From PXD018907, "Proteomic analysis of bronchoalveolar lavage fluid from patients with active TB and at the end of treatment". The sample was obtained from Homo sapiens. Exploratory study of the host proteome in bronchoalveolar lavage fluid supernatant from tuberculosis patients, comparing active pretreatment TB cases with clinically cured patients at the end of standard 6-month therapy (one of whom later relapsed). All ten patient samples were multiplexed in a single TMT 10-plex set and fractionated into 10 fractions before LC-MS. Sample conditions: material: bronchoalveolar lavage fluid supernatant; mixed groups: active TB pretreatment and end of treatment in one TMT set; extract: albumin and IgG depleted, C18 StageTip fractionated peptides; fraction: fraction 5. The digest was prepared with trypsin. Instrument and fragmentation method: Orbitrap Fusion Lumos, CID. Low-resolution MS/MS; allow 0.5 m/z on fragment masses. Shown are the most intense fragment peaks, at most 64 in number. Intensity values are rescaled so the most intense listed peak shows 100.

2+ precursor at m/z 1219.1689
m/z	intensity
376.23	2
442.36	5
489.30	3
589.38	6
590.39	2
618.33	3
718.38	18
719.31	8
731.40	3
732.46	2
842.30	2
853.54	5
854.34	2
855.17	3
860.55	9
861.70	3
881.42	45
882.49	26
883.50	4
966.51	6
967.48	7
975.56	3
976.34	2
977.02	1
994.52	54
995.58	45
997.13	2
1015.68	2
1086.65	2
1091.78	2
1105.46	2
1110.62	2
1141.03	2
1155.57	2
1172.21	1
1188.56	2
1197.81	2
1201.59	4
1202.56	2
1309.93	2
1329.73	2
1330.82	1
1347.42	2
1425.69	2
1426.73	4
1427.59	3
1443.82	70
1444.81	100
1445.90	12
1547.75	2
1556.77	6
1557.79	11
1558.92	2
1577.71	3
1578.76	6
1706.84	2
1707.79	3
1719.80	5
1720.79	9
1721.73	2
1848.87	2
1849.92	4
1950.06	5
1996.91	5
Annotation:
376.23  y1 +K(+229.16)
489.30  y2 +L
618.33  y3 +E
731.40  y4 +L
975.56  y6 +DE
1443.82  y10
1556.77  y11 +I
1719.80  y12 +Y
1848.87  y13 +E
442.36  b2 +(+229.16)-VL
589.38  b3 +F
718.38  b4 +E
881.42  b5 +Y
994.52  b6 +I
1577.71  b11
1706.84  b12 +E
1425.69  y10-18
1426.73  y10-17
1444.81  b10-18
853.54  a5
966.51  a6
860.55  y5 or y12^2
590.39  b3 M+1
719.31  b4 M+1
732.46  y4 M+1
882.49  b5 M+1
1427.59  y10-17 M+1
1445.90  b10-18 M+1
Ranking: {"(+229.16)-VLFEYIPQNEDELELK(+229.16)": "99%"}
Explained intensity: 73%
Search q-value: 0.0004
Protein match: CD2-associated protein (CD2AP, Q9Y5K6)
Protein positions: 115-130
Observed mass: 2436.323 Da
Order taken from the database: V1-L2, P7-E10